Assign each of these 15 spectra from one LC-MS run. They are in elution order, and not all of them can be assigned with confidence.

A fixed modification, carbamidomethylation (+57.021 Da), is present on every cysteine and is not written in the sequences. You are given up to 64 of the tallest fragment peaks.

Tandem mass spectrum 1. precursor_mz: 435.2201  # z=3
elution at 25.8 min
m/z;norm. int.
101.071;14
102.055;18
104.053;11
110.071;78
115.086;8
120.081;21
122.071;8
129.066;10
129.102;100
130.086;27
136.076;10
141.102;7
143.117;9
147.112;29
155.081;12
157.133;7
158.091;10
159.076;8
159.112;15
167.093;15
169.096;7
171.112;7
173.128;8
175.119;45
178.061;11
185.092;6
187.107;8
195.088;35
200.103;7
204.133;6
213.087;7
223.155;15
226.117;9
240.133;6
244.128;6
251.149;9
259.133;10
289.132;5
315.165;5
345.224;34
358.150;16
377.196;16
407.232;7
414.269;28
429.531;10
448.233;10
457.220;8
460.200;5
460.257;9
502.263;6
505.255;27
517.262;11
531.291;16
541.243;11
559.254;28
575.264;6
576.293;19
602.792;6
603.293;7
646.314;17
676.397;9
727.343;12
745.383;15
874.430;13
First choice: KPDMSPAAGAAMR via the M+1 peak (highly likely)
Modified residues: none; Formula: C53H91N17O17S2; Monoisotopic mass: 1301.6220 Da; Cleavages seen: 6 of 12; Taxon: Phaeocystis antarctica
Ion assignments:
m/z 104.053: imm(M)
m/z 158.091: y1-NH3+
m/z 175.119: y1+
m/z 200.103: int AAG
m/z 240.133: int PAA
m/z 289.132: y2-NH3+
m/z 377.196: y3+
m/z 448.233: y4+
m/z 505.255: y5+
m/z 541.243: b5-H2O+
m/z 559.254: b5+
m/z 576.293: y6+
m/z 727.343: b7+

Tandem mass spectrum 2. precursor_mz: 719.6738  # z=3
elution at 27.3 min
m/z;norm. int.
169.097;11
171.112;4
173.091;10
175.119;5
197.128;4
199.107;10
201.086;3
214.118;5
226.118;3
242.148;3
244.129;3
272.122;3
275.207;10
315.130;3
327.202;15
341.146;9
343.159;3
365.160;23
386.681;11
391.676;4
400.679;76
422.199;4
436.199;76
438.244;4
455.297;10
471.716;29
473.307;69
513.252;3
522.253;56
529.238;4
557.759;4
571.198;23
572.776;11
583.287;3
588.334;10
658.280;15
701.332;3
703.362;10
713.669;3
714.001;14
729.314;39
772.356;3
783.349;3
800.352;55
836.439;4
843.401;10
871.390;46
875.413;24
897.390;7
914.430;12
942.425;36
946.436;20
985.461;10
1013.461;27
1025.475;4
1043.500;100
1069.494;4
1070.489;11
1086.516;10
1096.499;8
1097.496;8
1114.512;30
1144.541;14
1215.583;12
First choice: not identified

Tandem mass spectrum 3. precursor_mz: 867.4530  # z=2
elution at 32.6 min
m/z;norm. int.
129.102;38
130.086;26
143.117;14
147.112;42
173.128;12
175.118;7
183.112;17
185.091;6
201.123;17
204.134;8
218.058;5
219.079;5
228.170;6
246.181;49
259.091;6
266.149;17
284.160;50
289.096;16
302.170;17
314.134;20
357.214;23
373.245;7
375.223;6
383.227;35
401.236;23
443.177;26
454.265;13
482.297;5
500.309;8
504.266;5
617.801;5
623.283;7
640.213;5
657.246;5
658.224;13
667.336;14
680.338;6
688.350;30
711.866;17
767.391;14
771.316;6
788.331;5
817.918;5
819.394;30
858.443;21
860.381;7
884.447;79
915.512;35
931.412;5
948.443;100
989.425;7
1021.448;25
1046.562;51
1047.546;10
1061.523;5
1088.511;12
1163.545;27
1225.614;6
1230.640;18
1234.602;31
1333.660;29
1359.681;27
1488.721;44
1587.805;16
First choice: unassigned

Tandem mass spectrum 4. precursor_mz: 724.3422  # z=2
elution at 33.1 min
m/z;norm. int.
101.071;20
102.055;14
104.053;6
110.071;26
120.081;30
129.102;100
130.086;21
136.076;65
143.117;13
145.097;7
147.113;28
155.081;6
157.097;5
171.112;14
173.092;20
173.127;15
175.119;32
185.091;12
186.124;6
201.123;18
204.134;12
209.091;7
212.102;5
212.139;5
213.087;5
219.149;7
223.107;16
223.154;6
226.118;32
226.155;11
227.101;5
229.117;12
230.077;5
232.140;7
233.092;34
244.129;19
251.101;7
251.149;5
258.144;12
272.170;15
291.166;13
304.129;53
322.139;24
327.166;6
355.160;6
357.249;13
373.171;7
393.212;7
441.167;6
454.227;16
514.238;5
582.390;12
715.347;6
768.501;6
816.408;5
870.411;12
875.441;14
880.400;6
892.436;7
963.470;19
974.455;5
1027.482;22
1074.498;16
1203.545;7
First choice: DKEGFSTEVYSGK via the M+1 peak (almost certain)
Modified residues: none; Formula: C63H95N15O24; Monoisotopic mass: 1445.6674 Da; Cleavages seen: 7 of 12
Ion assignments:
m/z 102.055: imm(E)
m/z 120.081: imm(F)
m/z 129.102: y1-H2O+
m/z 130.086: y1-NH3+
m/z 136.076: imm(Y)
m/z 147.113: y1+
m/z 186.124: y2-H2O+
m/z 204.134: y2+
m/z 226.118: b2-H2O+
m/z 227.101: b2-NH3+
m/z 244.129: b2+
m/z 291.166: y3+
m/z 355.160: b3-H2O+
m/z 373.171: b3+
m/z 454.227: y4+
m/z 870.411: y8+
m/z 1074.498: y10+
m/z 1203.545: y11+

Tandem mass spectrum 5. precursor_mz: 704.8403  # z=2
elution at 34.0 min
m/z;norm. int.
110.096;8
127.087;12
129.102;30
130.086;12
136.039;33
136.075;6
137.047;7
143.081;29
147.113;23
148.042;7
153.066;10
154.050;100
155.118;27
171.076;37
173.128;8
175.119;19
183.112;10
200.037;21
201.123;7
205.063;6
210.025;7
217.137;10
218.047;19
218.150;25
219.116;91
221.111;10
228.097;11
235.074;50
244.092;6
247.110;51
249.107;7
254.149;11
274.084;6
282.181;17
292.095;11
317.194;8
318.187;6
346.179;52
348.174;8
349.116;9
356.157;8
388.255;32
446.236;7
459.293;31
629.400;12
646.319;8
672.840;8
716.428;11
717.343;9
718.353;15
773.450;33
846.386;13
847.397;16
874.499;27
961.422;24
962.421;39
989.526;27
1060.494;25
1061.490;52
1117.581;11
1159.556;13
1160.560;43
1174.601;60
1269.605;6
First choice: SM[Oxidation]GGADTGSGIAGLAK (almost certain)
Modified residues: oxidation on M2; Formula: C56H97N17O23S; Monoisotopic mass: 1407.6664 Da; Cleavages seen: 12 of 15; Taxon: Phaeocystis antarctica; Cleavage: one end was not made by the enzyme
Ion assignments:
m/z 129.102: y1-H2O+
m/z 130.086: y1-NH3+
m/z 147.113: y1+
m/z 171.076: b2-CH4SO+
m/z 201.123: y2-NH3+
m/z 218.150: y2+
m/z 228.097: b3-CH4SO+
m/z 235.074: b2+
m/z 244.092: int GAD
m/z 274.084: b3-H2O+
m/z 292.095: b3+
m/z 349.116: b4+
m/z 356.157: b5-CH4SO+
m/z 388.255: y4+
m/z 459.293: y5+
m/z 629.400: y7+
m/z 672.840: prec-CH4SO++
m/z 716.428: y8+
m/z 773.450: y9+
m/z 874.499: y10+
m/z 989.526: y11+
m/z 1117.581: y13+
m/z 1174.601: y14+

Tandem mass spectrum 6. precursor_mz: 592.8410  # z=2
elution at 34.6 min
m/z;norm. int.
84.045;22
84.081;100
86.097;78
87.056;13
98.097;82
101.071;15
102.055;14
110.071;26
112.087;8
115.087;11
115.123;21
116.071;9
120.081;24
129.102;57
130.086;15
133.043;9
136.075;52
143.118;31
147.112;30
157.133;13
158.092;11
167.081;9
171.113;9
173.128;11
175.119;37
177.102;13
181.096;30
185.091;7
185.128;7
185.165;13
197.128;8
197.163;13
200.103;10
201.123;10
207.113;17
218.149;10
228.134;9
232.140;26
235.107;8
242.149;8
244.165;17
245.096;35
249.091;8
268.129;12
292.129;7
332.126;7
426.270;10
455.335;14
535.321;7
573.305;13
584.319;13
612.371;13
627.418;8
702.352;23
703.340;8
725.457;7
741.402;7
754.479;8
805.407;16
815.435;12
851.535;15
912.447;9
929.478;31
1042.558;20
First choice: KGLLAEINNGR (more likely than not)
Ion assignments:
m/z 84.045: imm(E-H2O)
m/z 84.081: imm(K-NH3)
m/z 86.097: imm(L/I)
m/z 87.056: imm(N)
m/z 102.055: imm(E)
m/z 112.087: imm(R-NH3)
m/z 158.092: y1-NH3+
m/z 175.119: y1+
m/z 232.140: y2+
m/z 573.305: y5+
m/z 612.371: b6+
m/z 702.352: y6+
m/z 725.457: b7+

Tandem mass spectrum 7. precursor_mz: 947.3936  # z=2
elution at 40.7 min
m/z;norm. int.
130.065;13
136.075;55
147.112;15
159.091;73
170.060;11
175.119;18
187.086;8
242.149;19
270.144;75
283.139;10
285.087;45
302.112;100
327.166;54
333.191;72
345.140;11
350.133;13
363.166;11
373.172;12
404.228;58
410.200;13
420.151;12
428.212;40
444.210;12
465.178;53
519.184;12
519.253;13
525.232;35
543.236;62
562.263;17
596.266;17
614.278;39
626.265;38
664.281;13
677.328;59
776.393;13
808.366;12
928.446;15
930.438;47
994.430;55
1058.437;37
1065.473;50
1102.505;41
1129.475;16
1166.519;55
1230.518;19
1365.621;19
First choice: WDYAQTAGEM[Oxidation]VGM[Dioxidation]MQK (less likely); WDYAQTAGEM[Oxidation]VGMM[Dioxidation]QK (less likely)
The peaks do not settle the modification site.
Ion assignments, taking the likeliest candidate:
m/z 136.075: imm(Y)
m/z 147.112: y1+
m/z 159.091: imm(W)
m/z 302.112: b2+
m/z 350.133: int DYA
m/z 363.166: int YAQ
m/z 465.178: b3+
m/z 626.265: y5+
m/z 664.281: b5+
m/z 808.366: y7-CH4SO+
m/z 994.430: y9-CH4SO+
m/z 1058.437: y9+
m/z 1065.473: y10-CH4SO+
m/z 1129.475: y10+
m/z 1166.519: y11-CH4SO+
m/z 1230.518: y11+
m/z 1365.621: y13-CH4SO+

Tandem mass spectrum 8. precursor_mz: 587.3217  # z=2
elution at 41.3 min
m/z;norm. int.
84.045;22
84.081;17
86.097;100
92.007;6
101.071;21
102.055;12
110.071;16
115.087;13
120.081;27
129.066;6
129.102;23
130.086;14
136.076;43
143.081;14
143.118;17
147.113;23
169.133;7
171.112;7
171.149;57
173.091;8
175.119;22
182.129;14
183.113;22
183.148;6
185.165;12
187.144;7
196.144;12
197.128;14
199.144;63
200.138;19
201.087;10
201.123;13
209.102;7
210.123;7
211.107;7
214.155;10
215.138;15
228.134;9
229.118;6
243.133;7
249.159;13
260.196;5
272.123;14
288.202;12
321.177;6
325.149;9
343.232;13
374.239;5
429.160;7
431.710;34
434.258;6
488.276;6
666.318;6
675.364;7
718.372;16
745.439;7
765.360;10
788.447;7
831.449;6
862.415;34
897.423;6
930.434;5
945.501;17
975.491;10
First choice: VVLPSEDLSSK (almost certain)
Modified residues: none; Formula: C51H88N12O19; Monoisotopic mass: 1172.6289 Da; Cleavages seen: 6 of 10; Taxon: Phaeocystis antarctica; Cleavage: one end was not made by the enzyme
Ion assignments:
m/z 84.045: imm(E-H2O)
m/z 84.081: imm(K-NH3)
m/z 86.097: imm(L/I)
m/z 102.055: imm(E)
m/z 129.102: y1-H2O+
m/z 130.086: y1-NH3+
m/z 147.113: y1+
m/z 171.149: a2+
m/z 199.144: b2+
m/z 321.177: y3+
m/z 429.160: int PSED
m/z 431.710: y8++
m/z 434.258: y4+
m/z 765.360: y7+
m/z 862.415: y8+
m/z 975.491: y9+

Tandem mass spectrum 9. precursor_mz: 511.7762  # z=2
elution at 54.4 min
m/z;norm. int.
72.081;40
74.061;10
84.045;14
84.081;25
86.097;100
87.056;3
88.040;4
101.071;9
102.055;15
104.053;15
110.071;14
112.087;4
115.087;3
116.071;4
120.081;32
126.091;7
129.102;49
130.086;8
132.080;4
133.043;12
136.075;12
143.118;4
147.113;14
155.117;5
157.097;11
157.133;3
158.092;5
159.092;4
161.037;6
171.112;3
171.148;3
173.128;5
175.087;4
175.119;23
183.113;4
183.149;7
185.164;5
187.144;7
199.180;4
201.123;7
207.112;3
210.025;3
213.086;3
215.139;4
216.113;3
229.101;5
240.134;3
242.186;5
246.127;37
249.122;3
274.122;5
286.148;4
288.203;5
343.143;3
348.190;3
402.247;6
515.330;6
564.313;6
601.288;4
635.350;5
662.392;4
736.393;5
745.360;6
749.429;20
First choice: GVETAFELR via the M+1 peak (more likely than not)
Ion assignments:
m/z 72.081: imm(V)
m/z 74.061: imm(T)
m/z 84.045: imm(E-H2O)
m/z 86.097: imm(L/I)
m/z 102.055: imm(E)
m/z 112.087: imm(R-NH3)
m/z 120.081: imm(F)
m/z 129.102: a2+
m/z 157.097: b2+
m/z 158.092: y1-NH3+
m/z 175.119: y1+
m/z 288.203: y2+
m/z 564.313: y4+
m/z 635.350: y5+
m/z 736.393: y6+

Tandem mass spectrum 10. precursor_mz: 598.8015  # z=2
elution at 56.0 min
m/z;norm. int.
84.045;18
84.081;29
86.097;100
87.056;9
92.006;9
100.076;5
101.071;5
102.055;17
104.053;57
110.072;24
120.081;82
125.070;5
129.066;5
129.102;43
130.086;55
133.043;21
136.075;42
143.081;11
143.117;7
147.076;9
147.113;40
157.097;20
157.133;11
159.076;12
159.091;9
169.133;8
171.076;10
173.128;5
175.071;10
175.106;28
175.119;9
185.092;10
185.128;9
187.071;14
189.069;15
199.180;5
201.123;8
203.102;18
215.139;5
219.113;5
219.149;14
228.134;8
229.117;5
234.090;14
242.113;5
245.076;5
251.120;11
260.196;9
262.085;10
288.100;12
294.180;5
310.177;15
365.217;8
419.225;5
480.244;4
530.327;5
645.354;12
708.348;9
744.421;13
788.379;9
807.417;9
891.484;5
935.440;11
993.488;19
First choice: TTGEVDLDAFK via the M+1 peak (highly likely)
Modified residues: none; Formula: C52H82N12O20; Monoisotopic mass: 1194.5768 Da; Cleavages seen: 7 of 10; Taxon: Phaeocystis antarctica
Ion assignments:
m/z 84.045: imm(E-H2O)
m/z 84.081: imm(K-NH3)
m/z 86.097: imm(L/I)
m/z 102.055: imm(E)
m/z 120.081: imm(F)
m/z 129.102: y1-H2O+
m/z 130.086: y1-NH3+
m/z 147.113: y1+
m/z 175.106: a2+
m/z 185.092: b2-H2O+
m/z 203.102: b2+
m/z 242.113: b3-H2O+
m/z 294.180: y2+
m/z 365.217: y3+
m/z 480.244: y4+
m/z 708.348: y6+
m/z 807.417: y7+
m/z 993.488: y9+

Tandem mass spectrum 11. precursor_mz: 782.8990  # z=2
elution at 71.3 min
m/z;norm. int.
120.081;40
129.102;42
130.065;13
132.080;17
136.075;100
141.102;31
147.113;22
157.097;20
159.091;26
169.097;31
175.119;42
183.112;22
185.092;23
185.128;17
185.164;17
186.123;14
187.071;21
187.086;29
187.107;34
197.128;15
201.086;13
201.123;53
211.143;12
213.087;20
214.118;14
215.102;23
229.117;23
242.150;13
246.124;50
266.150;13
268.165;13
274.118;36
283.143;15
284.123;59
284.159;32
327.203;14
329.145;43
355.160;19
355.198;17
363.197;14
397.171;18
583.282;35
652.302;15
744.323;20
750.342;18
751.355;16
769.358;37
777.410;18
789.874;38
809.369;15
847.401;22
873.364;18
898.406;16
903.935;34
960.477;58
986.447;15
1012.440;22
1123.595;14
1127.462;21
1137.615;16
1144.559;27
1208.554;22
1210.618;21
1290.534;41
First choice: PADASTADFLTSLQK (about even)
Ion assignments:
m/z 120.081: imm(F)
m/z 129.102: y1-H2O+
m/z 141.102: a2+
m/z 147.113: y1+
m/z 169.097: b2+
m/z 284.123: b3+
m/z 355.160: b4+
m/z 1123.595: y10+
m/z 1210.618: y11+

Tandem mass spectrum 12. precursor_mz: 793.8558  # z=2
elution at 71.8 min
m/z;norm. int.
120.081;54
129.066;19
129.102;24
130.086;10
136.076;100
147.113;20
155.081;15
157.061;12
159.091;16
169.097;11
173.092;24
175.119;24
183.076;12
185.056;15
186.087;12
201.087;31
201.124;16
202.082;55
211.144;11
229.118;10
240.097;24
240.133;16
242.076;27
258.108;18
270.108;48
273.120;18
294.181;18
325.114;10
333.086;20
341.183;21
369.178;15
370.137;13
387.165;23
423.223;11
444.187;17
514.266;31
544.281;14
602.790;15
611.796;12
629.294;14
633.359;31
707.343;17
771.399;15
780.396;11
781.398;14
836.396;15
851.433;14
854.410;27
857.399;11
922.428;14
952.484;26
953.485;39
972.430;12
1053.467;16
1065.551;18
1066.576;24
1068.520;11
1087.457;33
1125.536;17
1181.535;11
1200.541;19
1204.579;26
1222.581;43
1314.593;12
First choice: EQFGAMCEPLFEK via the M+1 peak (almost certain)
Modified residues: only the fixed ones; Formula: C70H104N16O22S2; Monoisotopic mass: 1584.6953 Da; Cleavages seen: 7 of 12; Taxon: Phaeocystis antarctica
Ion assignments:
m/z 120.081: imm(F)
m/z 129.102: y1-H2O+
m/z 130.086: y1-NH3+
m/z 147.113: y1+
m/z 240.097: b2-H2O+
m/z 258.108: b2+
m/z 387.165: b3-H2O+
m/z 423.223: y3+
m/z 444.187: b4-H2O+
m/z 633.359: y5+
m/z 922.428: y7+
m/z 1053.467: y8+
m/z 1181.535: y10+

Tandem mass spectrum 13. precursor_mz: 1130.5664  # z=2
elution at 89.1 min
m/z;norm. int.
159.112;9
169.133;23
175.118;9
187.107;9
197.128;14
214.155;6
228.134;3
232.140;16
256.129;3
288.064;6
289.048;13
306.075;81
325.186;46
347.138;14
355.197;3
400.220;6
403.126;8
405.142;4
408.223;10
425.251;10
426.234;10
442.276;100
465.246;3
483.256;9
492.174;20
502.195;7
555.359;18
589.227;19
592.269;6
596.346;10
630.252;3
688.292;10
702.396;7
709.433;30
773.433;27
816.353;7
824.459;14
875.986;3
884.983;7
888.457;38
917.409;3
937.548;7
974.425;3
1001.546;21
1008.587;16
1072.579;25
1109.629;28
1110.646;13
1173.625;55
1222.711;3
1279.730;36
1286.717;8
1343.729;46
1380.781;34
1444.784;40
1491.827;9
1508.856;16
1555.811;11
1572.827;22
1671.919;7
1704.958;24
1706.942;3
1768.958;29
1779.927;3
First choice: not identified

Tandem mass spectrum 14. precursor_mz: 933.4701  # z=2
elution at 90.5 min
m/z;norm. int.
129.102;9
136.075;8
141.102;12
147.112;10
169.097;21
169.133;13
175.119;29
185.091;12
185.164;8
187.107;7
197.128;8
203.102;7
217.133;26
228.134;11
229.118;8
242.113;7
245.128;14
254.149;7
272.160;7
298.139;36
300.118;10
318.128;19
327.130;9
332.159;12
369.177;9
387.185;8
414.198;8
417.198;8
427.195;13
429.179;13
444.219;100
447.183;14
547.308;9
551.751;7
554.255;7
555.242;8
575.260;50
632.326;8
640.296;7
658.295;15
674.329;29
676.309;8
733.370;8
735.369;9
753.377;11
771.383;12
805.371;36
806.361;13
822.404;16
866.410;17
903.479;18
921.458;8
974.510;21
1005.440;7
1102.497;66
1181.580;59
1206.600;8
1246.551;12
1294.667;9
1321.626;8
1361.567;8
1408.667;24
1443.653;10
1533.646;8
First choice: VLPFSDTMAGLTNEELK via the M+1 peak (highly likely)
Modified residues: none; Formula: C82H133N19O28S; Monoisotopic mass: 1863.9288 Da; Cleavages seen: 8 of 16; Taxon: Phaeocystis antarctica
Ion assignments:
m/z 129.102: y1-H2O+
m/z 147.112: y1+
m/z 185.164: a2+
m/z 632.326: y5+
m/z 733.370: y6+
m/z 903.479: y8+
m/z 974.510: y9+
m/z 1206.600: y11+
m/z 1321.626: y12+
m/z 1408.667: y13+

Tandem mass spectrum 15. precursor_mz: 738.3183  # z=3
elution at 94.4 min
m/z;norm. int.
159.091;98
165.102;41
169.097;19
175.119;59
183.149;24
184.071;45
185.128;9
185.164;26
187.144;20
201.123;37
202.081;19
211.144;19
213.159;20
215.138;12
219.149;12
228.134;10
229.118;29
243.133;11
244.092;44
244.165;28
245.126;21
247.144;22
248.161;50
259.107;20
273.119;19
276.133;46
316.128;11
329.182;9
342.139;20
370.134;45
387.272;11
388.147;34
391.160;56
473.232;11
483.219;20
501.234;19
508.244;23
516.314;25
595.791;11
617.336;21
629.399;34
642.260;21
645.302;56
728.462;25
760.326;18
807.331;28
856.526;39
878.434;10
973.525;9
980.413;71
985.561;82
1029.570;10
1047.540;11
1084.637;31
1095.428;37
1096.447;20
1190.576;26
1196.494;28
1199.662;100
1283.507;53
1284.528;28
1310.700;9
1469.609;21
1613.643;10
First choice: GSGADIVGSWSTDGYDHMESK[Methyl] (more likely than not); GSGADIVGSWSTDGYDHME[Methyl]SK (less likely)
The peaks do not settle the modification site.
Ion assignments, taking the likeliest candidate:
m/z 159.091: imm(W)
m/z 184.071: b3-H2O+
m/z 202.081: b3+
m/z 244.092: int GAD
m/z 245.126: a4+
m/z 248.161: y2+
m/z 273.119: b4+
m/z 370.134: b5-H2O+
m/z 388.147: b5+
m/z 473.232: a6+
m/z 483.219: b6-H2O+
m/z 501.234: b6+
m/z 508.244: y4+
m/z 642.260: y11++
m/z 645.302: y5+
m/z 760.326: y6+
m/z 807.331: y14++
m/z 980.413: y8+
m/z 1095.428: y9+
m/z 1196.494: y10+
m/z 1283.507: y11+
m/z 1469.609: y12+
m/z 1613.643: y14+

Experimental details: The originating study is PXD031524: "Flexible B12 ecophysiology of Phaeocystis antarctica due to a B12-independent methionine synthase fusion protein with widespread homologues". In terms of species, the sample is from Phaeocystis antarctica. The study examines how the Antarctic haptophyte Phaeocystis antarctica responds to a matrix of iron and vitamin B12 conditions, testing whether it requires B12. Cultures were analysed by label-free shotgun proteomics with proteogenomics, which detected a B12-independent methionine synthase fusion protein (MetE-fusion). For digestion, trypsin was used. Acquisition was done on Q Exactive.